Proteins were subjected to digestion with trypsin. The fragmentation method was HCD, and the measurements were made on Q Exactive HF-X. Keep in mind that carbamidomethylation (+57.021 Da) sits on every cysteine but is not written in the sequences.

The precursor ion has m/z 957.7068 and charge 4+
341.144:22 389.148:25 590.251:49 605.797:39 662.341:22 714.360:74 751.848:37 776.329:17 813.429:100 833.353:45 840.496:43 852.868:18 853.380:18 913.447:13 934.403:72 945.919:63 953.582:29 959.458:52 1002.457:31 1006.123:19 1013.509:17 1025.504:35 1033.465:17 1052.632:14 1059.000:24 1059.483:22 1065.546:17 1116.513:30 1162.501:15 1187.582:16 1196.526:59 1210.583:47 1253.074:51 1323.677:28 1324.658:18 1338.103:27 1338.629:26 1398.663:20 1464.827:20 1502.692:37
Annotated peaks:
590.251 → y5
776.329 → y6
833.353 → y7
934.403 → y8
1033.465 → y9
1162.501 → y10
1502.692 → y13
751.848 → y13²⁺
852.868 → y15²⁺
945.919 → y16²⁺
1002.457 → y17²⁺
1059.000 → y18²⁺
1116.513 → y19²⁺
1196.526 → y20²⁺
1253.074 → y21²⁺
1338.103 → y23²⁺
714.360 → b6
813.429 → b7
1025.504 → b9
1210.583 → b11
605.797 → b11²⁺
1323.677 → b12
662.341 → b12²⁺
1324.658 → b23-H2O²⁺
341.144 → int PDQ
389.148 → int LCD
Assignment: IMRPTDVPDQGLLCDLLWSDPDKEVTGWGENDR
Posterior probability: 99%
Share of listed intensity explained: 75%
Cleavages seen: 19 of 32
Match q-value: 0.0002